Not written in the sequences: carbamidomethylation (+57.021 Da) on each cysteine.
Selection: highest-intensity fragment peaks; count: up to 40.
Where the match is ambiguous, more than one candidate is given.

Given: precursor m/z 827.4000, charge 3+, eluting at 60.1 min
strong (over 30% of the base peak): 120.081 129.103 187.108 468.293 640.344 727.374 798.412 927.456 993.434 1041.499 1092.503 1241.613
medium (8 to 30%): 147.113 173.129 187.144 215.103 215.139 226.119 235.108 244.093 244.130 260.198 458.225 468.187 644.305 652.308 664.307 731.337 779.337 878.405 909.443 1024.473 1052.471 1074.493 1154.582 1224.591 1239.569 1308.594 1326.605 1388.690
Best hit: DVDKWSFDVFSLNEASGDHALK (confidence 99%)
Backbone bonds with an ion: 17 of 21
Observed mass: 2479.178 Da
Order not fixed by the main ion series: D1-V2, D3-K4, G17-D18, H19-A20
What each peak is: [(120.081, "imm F"), (129.103, "y1-H2O"), (147.113, "y1"), (187.108, "a2"), (215.103, "b2"), (235.108, "int(SF)"), (244.093, "int(NE)"), (244.130, "int(DK)"), (260.198, "y2"), (458.225, "b4"), (468.293, "y4"), (640.344, "y6"), (644.305, "b5"), (727.374, "y7"), (731.337, "b6"), (798.412, "y8"), (878.405, "b7"), (909.443, "y9-H2O"), (927.456, "y9"), (993.434, "b8"), (1024.473, "y10-NH3"), (1041.499, "y10"), (1074.493, "b9-H2O"), (1092.503, "b9"), (1154.582, "y11"), (1224.591, "y12-NH3"), (1239.569, "b10"), (1241.613, "y12"), (1308.594, "b11-H2O"), (1326.605, "b11"), (1388.690, "y13")]

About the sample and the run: The biological material was derived from Homo sapiens. Digestion of the proteins employed trypsin. For these spectra the fragmentation method was HCD.